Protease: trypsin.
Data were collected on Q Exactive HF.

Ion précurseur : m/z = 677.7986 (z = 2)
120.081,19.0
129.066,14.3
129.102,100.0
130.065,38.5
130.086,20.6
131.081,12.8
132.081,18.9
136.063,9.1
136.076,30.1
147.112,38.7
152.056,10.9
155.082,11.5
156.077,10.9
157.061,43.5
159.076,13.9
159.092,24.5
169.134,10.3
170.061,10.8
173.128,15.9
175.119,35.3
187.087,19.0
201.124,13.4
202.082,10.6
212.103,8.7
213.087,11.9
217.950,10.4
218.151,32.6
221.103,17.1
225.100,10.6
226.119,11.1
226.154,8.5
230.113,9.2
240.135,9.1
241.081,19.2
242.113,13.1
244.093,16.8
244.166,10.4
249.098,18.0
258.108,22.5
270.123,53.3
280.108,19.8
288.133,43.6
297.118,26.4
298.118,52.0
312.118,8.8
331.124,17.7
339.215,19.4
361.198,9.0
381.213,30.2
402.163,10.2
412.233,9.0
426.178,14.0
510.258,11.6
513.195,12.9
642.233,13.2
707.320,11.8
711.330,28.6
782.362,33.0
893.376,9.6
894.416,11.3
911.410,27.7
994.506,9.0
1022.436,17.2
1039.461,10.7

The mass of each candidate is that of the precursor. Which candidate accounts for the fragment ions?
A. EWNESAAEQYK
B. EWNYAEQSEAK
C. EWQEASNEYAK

Candidate C. Matched b and y fragment ions: 2 for A, 3 for B and 8 for C.

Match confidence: confident
Peak identities: 129.102: y1-18 | 298.118: b2-18 | 288.133: a2 | 147.112: y1 | 782.362: y7 | 218.151: y2 | 381.213: y3 | 136.076: immonium Y | 711.330: y6 | 911.410: y8 | 159.092: immonium W | 130.086: y1-17 | 331.124: internal SNE | 1022.436: y9-17 | 426.178: b3-18 | 201.124: y2-17 | 510.258: y4 | 1039.461: y9 | 402.163: internal EASN